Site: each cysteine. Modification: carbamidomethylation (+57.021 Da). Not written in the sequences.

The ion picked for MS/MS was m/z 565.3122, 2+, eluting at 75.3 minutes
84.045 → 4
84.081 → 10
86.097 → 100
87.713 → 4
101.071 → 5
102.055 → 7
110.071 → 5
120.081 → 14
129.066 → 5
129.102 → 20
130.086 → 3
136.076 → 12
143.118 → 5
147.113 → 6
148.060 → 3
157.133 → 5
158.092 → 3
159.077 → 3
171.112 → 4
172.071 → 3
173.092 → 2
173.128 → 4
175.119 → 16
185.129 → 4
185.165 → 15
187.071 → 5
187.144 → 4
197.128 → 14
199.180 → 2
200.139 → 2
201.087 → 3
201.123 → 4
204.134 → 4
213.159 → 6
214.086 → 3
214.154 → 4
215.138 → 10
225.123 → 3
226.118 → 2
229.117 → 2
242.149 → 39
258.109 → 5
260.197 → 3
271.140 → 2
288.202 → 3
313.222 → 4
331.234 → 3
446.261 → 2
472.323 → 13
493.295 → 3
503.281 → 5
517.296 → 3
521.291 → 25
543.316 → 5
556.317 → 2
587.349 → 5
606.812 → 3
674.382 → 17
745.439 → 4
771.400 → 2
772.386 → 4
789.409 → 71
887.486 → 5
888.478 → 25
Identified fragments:
| m/z | ion |
|---|---|
| 86.097 | immonium L/I |
| 84.081 | immonium K-NH3 |
| 215.138 | a2 |
| 102.055 | a1 |
| 258.109 | internal-GEA |
| 887.486 | y9 |
| 84.045 | immonium E-H2O |
| 313.222 | y3-H2O |
| 260.197 | y2 |
| 331.234 | y3 |
| 517.296 | y5 |
| 225.123 | b2-H2O |
| 446.261 | y4 |
Rank 1: ELGEALAN(deam)AKI
Estimated probability: 50%
Neutral mass: 1128.610 Da

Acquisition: The sample was digested using trypsin. Spectra from Q Exactive Plus, fragmentation method HCD.